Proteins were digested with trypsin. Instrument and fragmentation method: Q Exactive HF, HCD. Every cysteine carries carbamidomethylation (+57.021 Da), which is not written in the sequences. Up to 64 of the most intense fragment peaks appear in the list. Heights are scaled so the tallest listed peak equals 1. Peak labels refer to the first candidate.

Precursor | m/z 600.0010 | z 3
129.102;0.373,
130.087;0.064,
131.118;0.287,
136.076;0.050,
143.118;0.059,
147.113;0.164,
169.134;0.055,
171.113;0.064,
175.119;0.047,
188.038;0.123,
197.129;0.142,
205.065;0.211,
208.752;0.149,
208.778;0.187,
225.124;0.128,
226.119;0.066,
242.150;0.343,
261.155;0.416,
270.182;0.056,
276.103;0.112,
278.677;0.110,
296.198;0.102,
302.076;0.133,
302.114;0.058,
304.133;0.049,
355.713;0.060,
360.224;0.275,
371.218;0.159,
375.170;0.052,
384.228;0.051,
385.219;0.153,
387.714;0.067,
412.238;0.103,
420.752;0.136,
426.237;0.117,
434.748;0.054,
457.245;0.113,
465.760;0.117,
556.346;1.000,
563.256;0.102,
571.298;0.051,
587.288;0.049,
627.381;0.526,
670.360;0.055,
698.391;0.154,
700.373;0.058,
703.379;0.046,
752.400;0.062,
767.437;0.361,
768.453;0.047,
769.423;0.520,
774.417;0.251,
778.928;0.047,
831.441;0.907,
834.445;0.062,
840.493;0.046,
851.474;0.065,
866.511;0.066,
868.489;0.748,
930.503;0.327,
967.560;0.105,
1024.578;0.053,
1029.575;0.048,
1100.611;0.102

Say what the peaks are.
- 129.102: y1-H2O
- 130.087: y1-NH3
- 143.118: internal VA-CO
- 147.113: y1
- 169.134: internal PV-CO
- 171.113: internal VA
- 197.129: internal PV
- 205.065: internal GM(ox)
- 225.124: b2-NH3
- 242.150: b2
- 261.155: y2
- 270.182: internal VAV
- 276.103: internal GM(ox)A
- 278.677: y5++
- 296.198: internal PVV
- 304.133: internal VGM(ox)
- 355.713: y7-CH4SO++
- 360.224: y3
- 375.170: internal VGM(ox)A
- 385.219: b7++
- 387.714: y7++
- 426.237: b8-NH3++
- 434.748: b8++
- 457.245: y9-NH3++
- 465.760: y9++
- 556.346: y5
- 627.381: y6
- 670.360: b13++
- 698.391: b6
- 752.400: b7-NH3
- 767.437: y8-CH4SO
- 769.423: b7
- 774.417: y7
- 778.928: y15++
- 831.441: y8
- 834.445: y16-NH3++
- 840.493: a8
- 851.474: b8-NH3
- 866.511: y9-CH4SO
- 868.489: b8
- 930.503: y9
- 967.560: b9
- 1024.578: b10
- 1029.575: y10
- 1100.611: y11

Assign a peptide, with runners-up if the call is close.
{"LQDNKVAVVGM(ox)APVVNK": "99%"}

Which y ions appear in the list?
y1, y2, y3, y5, y6, y7, y8, y9, y10, y11 and y15.

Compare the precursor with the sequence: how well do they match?
Error in ppm: -0.4 (calculated m/z 600.0012).